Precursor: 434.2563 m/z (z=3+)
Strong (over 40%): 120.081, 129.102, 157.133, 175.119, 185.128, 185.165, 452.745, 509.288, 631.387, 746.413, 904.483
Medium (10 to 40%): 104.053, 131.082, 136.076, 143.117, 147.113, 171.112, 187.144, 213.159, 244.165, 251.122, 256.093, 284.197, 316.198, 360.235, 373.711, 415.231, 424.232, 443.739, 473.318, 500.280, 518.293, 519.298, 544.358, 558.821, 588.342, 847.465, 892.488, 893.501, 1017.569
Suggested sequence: LAVLGTDSALGKR
P(correct): 0.99
Precursor error: -3.1 ppm; Bonds covered: 10 of 12; Precursor neutral mass: 1299.747 Da
Fragment ions: internal-AV-CO 143.117 | a2 157.133 | internal-AV 171.112 | y1 175.119 | b2 185.128 | internal-VL-CO 185.165 | internal-VL 213.159 | b3 284.197 | y6^2+ 316.198 | y3 360.235 | y7^2+ 373.711 | y8-H2O^2+ 415.231 | y8^2+ 424.232 | y9-H2O^2+ 443.739 | y9^2+ 452.745 | y4 473.318 | y10-H2O^2+ 500.280 | y10^2+ 509.288 | y5 544.358 | y11^2+ 558.821 | y6 631.387 | y7 746.413 | y8 847.465 | y9 904.483 | y10 1017.569

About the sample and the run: The analysed material came from Maribacter sp. MAR_2009_72. Sample conditions: strain: MAR_2009_72 (DSM 29384); material: cells; medium: HaHa_100V with 0.3 g/L casamino acids; treatment: galactose; dose: 2 g/L; time: harvest at OD600 0.25. The protease here was trypsin. Acquired on Q Exactive HF with HCD.